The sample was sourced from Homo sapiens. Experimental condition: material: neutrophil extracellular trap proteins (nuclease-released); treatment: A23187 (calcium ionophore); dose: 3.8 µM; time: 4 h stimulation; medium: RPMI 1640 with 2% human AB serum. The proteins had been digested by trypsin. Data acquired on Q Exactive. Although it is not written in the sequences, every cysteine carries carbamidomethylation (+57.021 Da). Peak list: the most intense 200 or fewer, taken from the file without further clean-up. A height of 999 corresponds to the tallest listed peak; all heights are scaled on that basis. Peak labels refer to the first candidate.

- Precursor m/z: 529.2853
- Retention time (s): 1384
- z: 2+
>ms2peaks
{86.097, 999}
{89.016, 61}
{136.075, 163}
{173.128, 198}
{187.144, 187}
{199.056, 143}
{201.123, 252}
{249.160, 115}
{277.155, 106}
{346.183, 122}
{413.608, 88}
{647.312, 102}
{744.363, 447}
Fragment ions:
- y4, 346.183
- y7, 647.312
- y8, 744.363
- b2, 201.123
- a2, 173.128
- Imm-L/I, 86.097
First choice: SLIPSVDGGGR
Posterior probability: 0.90
Mods: none
Calculated monoisotopic mass: 1056.5564 Da
Precursor error: -0.3 ppm
Intensity explained: 71%
Bonds covered: 4 of 10
Protein: Hexokinase-3 (HK3, P52790)
Protein's organism: Homo sapiens
Order not shown by the fragments: S1-L2, S5-D7, G8-R11